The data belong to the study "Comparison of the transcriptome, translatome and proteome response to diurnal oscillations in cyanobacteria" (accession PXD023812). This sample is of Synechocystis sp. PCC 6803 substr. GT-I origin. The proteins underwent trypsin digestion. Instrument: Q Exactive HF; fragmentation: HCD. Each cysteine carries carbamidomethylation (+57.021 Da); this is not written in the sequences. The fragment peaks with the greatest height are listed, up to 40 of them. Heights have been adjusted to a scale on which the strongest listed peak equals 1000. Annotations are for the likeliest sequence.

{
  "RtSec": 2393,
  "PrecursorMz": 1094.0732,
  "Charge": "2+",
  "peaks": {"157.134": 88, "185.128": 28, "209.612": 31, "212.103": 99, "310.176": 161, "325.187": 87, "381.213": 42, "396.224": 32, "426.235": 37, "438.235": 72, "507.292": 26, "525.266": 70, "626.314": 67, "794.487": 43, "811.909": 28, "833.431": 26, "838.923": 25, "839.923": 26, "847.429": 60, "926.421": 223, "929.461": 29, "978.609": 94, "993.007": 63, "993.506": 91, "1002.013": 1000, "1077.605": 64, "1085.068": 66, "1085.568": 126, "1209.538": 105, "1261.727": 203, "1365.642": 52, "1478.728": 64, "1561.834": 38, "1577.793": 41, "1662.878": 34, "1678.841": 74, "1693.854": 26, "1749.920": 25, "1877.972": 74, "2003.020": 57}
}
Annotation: 1002.013: y19++, 926.421: y9, 1261.727: b12, 310.176: y2, 1085.568: precursor-NH3++, 1209.538: y12, 212.103: int(PN), 978.609: b9, 993.506: y19-NH3++, 157.134: a2, 325.187: int(IPN), 1678.841: y16, 1877.972: b19, 438.235: y4, 525.266: y5, 626.314: y6, 1085.068: precursor-H2O++, 1478.728: y14, 993.007: y19-H2O++, 2003.020: y19, 1365.642: y13, 381.213: y3, 1577.793: y15, 1561.834: b15, 426.235: int(PNLT), 1662.878: b16, 396.224: b4, 185.128: b2, 839.923: y16++, 1749.920: b17
ID: AIPNLTVIRPADGNETSGAYK
Chance of being right: 0.99
Elemental formula: C95H155N27O32; Monoisotopic mass: 2186.1331 Da; Precursor mass error: -0.6 ppm; Explained intensity: 90%; Source protein: Transketolase (tktA, P73282); Location: 490-510; Species: Synechocystis sp.; Residues whose order the peaks leave open: A1-I2, P3-N4, P10-D12, G13-E15, Y20-K21